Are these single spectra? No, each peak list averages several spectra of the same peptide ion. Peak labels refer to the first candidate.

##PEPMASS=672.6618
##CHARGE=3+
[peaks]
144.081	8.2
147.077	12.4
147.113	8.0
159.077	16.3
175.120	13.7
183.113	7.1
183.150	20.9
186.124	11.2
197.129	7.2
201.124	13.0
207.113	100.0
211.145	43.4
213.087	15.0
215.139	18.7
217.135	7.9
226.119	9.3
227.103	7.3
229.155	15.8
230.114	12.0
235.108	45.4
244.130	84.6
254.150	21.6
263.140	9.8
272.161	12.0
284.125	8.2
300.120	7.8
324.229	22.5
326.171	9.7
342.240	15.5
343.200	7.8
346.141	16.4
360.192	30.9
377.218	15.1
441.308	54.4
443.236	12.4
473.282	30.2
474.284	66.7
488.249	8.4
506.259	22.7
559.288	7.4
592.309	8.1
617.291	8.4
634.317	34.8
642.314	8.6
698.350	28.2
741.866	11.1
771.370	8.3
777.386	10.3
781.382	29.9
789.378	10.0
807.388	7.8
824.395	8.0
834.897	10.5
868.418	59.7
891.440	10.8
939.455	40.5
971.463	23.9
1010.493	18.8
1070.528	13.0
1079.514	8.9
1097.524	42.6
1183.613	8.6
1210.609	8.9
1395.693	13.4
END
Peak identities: 147.11 (y1), 824.40 (y6), 971.46 (y7), 1070.53 (y8), 1183.61 (y9), 592.31 (y9 2+), 1395.69 (y11), 698.35 (y11 2+), 741.87 (y12 2+), 777.39 (y13 2+), 834.90 (y14 2+), 891.44 (y15 2+), 235.11 (b2), 244.13 (y2-H2O), 207.11 (a2), 300.12 (int. SPD), 326.17 (int. PDL)
Assignment: SFLDASPDLVFYRNEDK, very high, 99%
Modified residues: none
Calculated mass: 2014.9636 Da
Explained intensity: 31%
Backbone bonds with an ion: 10 of 16
Taxon: Escherichia coli

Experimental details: Sampled organism(s): Escherichia coli. Acquired with HCD fragmentation.